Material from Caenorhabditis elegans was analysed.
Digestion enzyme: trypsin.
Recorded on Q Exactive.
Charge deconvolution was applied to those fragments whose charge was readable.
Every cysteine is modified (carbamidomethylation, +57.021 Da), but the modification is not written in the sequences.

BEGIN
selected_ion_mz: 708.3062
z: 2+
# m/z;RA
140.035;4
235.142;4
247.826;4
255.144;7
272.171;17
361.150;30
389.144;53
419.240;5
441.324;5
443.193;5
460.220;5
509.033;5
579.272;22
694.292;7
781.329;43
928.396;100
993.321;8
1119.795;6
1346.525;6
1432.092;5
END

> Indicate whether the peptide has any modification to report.
Yes. Mods: cyclisation to pyroglutamate on the N-terminus.

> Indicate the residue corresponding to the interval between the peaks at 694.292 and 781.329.
Between the peaks lies a gap of 87.037, matching serine (S), for which the residue mass is 87.032.

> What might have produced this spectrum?
[-17.0265]-QNYVFSDCFPR
Confidence: near certain, 99%
Also possible: -

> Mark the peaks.
* 255.144 = y2-NH3
* 272.171 = y2
* 361.150 = a3
* 389.144 = b3
* 419.240 = y3
* 579.272 = y4
* 694.292 = y5
* 781.329 = y6
* 928.396 = y7